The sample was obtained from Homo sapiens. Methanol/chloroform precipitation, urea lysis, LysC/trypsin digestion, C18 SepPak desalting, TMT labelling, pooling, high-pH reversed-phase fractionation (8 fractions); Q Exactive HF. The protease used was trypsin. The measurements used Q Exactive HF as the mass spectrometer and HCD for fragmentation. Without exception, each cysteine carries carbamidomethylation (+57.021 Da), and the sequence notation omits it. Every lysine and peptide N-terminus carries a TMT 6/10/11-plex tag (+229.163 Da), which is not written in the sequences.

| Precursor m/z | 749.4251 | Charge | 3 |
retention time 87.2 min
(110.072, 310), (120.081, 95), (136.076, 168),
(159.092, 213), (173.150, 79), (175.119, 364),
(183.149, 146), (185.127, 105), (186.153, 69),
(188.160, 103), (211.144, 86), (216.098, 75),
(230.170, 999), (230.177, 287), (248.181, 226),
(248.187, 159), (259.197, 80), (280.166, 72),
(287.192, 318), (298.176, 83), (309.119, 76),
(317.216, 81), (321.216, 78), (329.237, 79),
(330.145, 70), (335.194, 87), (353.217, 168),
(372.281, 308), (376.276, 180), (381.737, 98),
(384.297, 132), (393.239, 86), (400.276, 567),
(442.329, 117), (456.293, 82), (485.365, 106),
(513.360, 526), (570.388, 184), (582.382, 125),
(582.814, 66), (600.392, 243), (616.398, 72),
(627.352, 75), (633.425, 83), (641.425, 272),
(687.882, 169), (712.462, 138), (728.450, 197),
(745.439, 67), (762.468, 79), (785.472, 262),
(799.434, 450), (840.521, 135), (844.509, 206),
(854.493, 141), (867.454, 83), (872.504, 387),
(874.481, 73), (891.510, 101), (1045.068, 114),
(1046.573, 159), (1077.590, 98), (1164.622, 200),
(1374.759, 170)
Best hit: GLLSQGSPLSWEETKR 0.99
Theoretical neutral mass: 2245.2472 Da; Precursor mass error: +2.8 ppm; Cleavages seen: 13 of 15; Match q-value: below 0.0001; Order taken from the database: P8-L9, T14-K15
Peaks accounted for:
W immonium 159.092
y1 175.119
int PL-CO 183.149
int PL 211.144
int SQ 216.098
intact tag 230.170
a1 259.197
int SPL-H2O 280.166
b1 287.192
int SPL 298.176
y3 2+ 317.216
a2 372.281
y4 2+ 381.737
b2 400.276
a3 485.365
b3 513.360
b4-H2O 582.382
y7 2+ 582.814
b4 600.392
y3-NH3 616.398
y3 633.425
y9 2+ 687.882
b5 728.450
y4-NH3 745.439
y4 762.468
b6 785.472
a7 844.509
b7-H2O 854.493
y13 2+ 867.454
b7 872.504
y5-NH3 874.481
y5 891.510
y6 1077.590
y7 1164.622
y9 1374.759